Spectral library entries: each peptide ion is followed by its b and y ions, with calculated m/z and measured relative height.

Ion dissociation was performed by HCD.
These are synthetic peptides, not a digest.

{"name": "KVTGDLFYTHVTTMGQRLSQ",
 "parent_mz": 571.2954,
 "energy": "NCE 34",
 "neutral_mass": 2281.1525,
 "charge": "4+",
 "moz": [147.076, 228.171, 234.108, 329.218, 344.690, 421.224, 460.735, 501.267, 503.294, 581.798, 614.351, 629.322, 631.332, 645.996, 681.856, 688.374, 712.702, 732.380, 819.414, 920.462, 1021.510, 1025.530, 1120.578],
 "rel_int": [100, 10, 15, 3, 2, 2, 3, 24, 13, 25, 27, 4, 27, 8, 7, 59, 3, 8, 10, 6, 5, 10, 3],
 "label": ["y1", "b2", "y2", "b3", "y6 2+", "b11 3+", "y8 2+", "b5", "y4", "b10 2+", "b6", "y11 2+", "b11 2+", "b17 3+", "b12 2+", "y6", "b19 3+", "b13 2+", "y7", "y8", "y9", "b9", "y10"]}

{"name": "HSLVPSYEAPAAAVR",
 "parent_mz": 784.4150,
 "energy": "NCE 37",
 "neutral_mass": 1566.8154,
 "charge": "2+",
 "moz": [175.119, 225.098, 338.182, 437.251, 584.352, 655.389, 672.370, 784.431, 947.495, 1034.526, 1131.579, 1230.648, 1343.732, 1430.764],
 "rel_int": [13, 55, 34, 10, 8, 22, 10, 14, 6, 8, 100, 13, 12, 10],
 "label": ["y1", "b2", "b3", "b4", "y6", "y7", "y13 2+", "y8", "y9", "y10", "y11", "y12", "y13", "y14"]}

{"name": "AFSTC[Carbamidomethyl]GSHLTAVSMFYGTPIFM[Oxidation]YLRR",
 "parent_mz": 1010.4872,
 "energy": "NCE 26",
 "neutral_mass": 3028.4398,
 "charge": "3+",
 "moz": [175.119, 219.113, 306.145, 635.342, 716.874, 848.336, 899.444, 948.979, 961.420, 984.497, 1035.021, 1091.563, 1160.093, 1232.119, 1312.135, 1362.658],
 "rel_int": [66, 52, 33, 19, 23, 36, 45, 23, 42, 61, 97, 100, 59, 58, 76, 25],
 "label": ["y1", "b2", "b3", "y10 2+", "y11 2+", "b8", "y14 2+", "y15 2+", "b9", "y16 2+", "y17 2+", "y18 2+", "y19 2+", "y21 2+", "y22 2+", "y23 2+"]}

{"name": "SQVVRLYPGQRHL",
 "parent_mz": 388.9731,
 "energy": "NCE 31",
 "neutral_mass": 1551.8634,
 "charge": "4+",
 "moz": [132.102, 216.098, 269.161, 277.164, 305.675, 315.166, 354.201, 380.553, 413.575, 425.262, 435.733, 446.598, 553.320, 570.325, 570.336, 610.342, 619.859, 669.394, 707.395, 870.458],
 "rel_int": [19, 34, 9, 4, 2, 1, 73, 8, 18, 12, 3, 59, 16, 13, 13, 56, 26, 6, 100, 3],
 "label": ["y1", "b2", "y2", "y4 2+", "y5 2+", "b3", "y6 2+", "y9 3+", "y10 3+", "y3", "y7 2+", "y11 3+", "y4", "y9 2+", "b5", "y5", "y10 2+", "y11 2+", "y6", "y7"]}

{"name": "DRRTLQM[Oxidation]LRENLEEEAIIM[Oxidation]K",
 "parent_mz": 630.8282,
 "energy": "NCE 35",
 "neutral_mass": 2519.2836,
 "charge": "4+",
 "moz": [147.113, 265.146, 294.148, 385.717, 407.232, 428.236, 477.249, 520.316, 557.958, 591.353, 593.827, 600.972, 603.308, 643.986, 658.349, 667.665, 698.359, 705.360, 743.055, 750.392, 965.476, 1000.995, 1057.537],
 "rel_int": [58, 1, 37, 1, 12, 1, 1, 3, 7, 3, 3, 14, 6, 56, 11, 100, 12, 33, 5, 4, 8, 16, 6],
 "label": ["y1", "b4 2+", "y2", "b6 2+", "y3", "b3", "b11 3+", "y4", "b13 3+", "y5", "b9 2+", "b14 3+", "y10 2+", "b15 3+", "b10 2+", "b16 3+", "y17 3+", "b17 3+", "b18 3+", "y18 3+", "b15 2+", "b16 2+", "b17 2+"]}

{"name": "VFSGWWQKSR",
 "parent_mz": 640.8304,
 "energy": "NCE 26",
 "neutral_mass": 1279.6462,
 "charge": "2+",
 "moz": [175.119, 247.144, 262.151, 517.762, 577.277, 591.296, 704.384, 890.463, 947.485, 1034.517],
 "rel_int": [13, 36, 13, 96, 12, 72, 37, 35, 31, 100],
 "label": ["y1", "b2", "y2", "y8 2+", "b5", "y9 2+", "y5", "y6", "y7", "y8"]}

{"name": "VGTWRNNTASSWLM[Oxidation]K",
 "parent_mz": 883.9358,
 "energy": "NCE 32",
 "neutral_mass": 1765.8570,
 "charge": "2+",
 "moz": [147.113, 258.145, 294.148, 407.232, 593.312, 680.823, 737.365, 929.459, 1000.496, 1087.528, 1174.560, 1360.639, 1473.723],
 "rel_int": [43, 12, 62, 25, 11, 10, 100, 11, 26, 20, 63, 51, 46],
 "label": ["y1", "b3", "y2", "y3", "y4", "b12 2+", "b13 2+", "b8", "b9", "b10", "b11", "b12", "b13"]}

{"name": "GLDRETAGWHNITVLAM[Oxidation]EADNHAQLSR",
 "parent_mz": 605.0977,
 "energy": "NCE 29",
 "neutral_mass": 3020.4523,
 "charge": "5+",
 "moz": [171.113, 175.119, 262.151, 356.198, 372.188, 375.235, 413.220, 429.863, 442.241, 453.542, 470.733, 484.572, 491.237, 503.294, 506.252, 555.290, 562.268, 570.773, 571.283, 574.331, 619.289, 644.291, 672.331, 675.831, 679.337, 679.810, 711.390, 726.355, 736.352, 743.368, 775.889, 785.886, 825.433, 832.431, 836.410, 867.950, 940.460, 941.467, 986.469, 1011.497, 1123.528, 1140.539],
 "rel_int": [5, 8, 11, 9, 2, 13, 21, 22, 2, 18, 23, 6, 12, 21, 69, 5, 39, 100, 54, 30, 46, 90, 4, 49, 1, 78, 12, 66, 15, 3, 81, 3, 7, 50, 2, 26, 6, 3, 7, 5, 3, 3],
 "label": ["b2", "y1", "y2", "y6 2+", "b7 2+", "y3", "y7 2+", "y11 3+", "b4", "y12 3+", "y8 2+", "b13 3+", "y13 3+", "y4", "y9 2+", "b15 3+", "b10 2+", "y10 2+", "b5", "y5", "b11 2+", "y11 2+", "b6", "b12 2+", "y18 3+", "y12 2+", "y6", "b13 2+", "y13 2+", "b7", "b14 2+", "y14 2+", "y7", "b15 2+", "y15 2+", "b16 2+", "y8", "b17 2+", "b9", "y9", "b10", "y10"]}